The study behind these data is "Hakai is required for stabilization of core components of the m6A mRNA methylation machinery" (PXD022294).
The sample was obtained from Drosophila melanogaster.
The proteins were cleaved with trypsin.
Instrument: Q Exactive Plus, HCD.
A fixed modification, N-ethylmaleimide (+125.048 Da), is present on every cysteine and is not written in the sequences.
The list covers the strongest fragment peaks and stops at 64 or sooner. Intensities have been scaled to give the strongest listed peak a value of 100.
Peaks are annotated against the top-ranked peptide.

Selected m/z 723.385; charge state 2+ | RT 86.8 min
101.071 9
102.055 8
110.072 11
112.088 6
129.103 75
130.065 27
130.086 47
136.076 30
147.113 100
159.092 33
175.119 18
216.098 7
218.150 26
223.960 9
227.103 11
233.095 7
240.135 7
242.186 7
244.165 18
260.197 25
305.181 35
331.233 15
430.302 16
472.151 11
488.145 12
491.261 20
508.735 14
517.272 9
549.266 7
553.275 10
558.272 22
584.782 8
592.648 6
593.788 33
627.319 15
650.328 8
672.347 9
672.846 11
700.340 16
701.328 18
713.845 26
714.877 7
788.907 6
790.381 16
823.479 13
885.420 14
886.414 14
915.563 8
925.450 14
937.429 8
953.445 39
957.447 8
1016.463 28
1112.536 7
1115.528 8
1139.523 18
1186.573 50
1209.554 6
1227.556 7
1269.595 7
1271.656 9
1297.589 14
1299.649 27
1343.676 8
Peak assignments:
147.113: y1
129.103: y1-H2O
1186.573: b12
130.086: y1-NH3
593.788: b12++
1016.463: b10
1299.649: b13
260.197: y2
558.272: b11++
430.302: y4
331.233: y3
508.735: b10++
1271.656: a13
915.563: y8
584.782: b12-H2O++
650.328: b13++
102.055: imm E
1115.528: b11
216.098: b3
549.266: b11-H2O++
242.186: y2-H2O
714.877: precursor-NH3++
112.088: imm R-NH3
Rank 1: SGAGEESRLEVAIK - 90%
Formula: C60H104N18O23
Monoisotopic mass: 1444.7522 Da
Matched intensity: 47%
Backbone bonds with an ion: 6 of 13
Species: Drosophila melanogaster
Neutral mass: 1444.755 Da
Stretches of unproven order: S1-A3, G4-E6, S7-E10
Looks chimeric with: RLENNYYWSAK/2 at m/z 722.35, with y2 218.150, y3 305.181, y4 491.261, b5 627.319, b6 790.381, b7 953.445, b8 1139.523, b10 1297.589